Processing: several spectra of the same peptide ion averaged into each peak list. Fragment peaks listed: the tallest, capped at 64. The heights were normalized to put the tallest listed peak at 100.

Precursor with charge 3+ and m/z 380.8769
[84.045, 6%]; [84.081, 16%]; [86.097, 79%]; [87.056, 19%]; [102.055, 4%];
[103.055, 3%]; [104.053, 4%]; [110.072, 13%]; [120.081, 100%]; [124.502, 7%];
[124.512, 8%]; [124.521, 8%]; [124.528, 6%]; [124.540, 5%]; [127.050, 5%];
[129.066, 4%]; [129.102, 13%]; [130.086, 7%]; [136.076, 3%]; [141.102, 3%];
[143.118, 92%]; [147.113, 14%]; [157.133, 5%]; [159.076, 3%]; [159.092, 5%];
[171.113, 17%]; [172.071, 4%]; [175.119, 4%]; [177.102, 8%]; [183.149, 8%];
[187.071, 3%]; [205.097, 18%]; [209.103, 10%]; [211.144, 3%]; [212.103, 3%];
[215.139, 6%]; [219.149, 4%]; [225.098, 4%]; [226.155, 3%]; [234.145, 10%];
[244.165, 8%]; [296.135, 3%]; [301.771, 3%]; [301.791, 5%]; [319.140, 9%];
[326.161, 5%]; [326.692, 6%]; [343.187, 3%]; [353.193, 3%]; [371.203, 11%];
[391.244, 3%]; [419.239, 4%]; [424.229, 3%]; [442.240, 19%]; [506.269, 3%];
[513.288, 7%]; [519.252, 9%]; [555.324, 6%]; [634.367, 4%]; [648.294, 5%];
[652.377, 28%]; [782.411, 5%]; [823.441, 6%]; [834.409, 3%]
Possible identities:
* AVFGNPIAHSK, probability 99%
Molecular formula: C52H81N15O14
Calculated monoisotopic mass: 1139.6087 Da
Cleavages seen: 8 of 10
Organism: Escherichia coli
Peak annotations: 147.113 [y1]; 234.145 [y2]; 371.203 [y3]; 442.240 [y4]; 555.324 [y5]; 652.377 [y6]; 326.692 [y6++]; 823.441 [y8]; 171.113 [b2]; 129.102 [y1-H2O]; 130.086 [y1-NH3]; 353.193 [y3-H2O]; 177.102 [y3-H2O++]; 424.229 [y4-H2O]; 634.367 [y6-H2O]; 143.118 [a2]; 172.071 [int GN]; 183.149 [int PI-CO]; 205.097 [int FG]; 209.103 [int AH]; 211.144 [int PI]; 212.103 [int NP]; 225.098 [int HS]; 296.135 [int AHS]; 319.140 [int FGN]; 419.239 [int PIAH]; 506.269 [int PIAHS]; 84.081 [imm(K-NH3)]; 86.097 [imm(L/I)]; 87.056 [imm(N)]; 110.072 [imm(H)]; 120.081 [imm(F)]

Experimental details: Species of origin: Escherichia coli. Fragmentation type: HCD.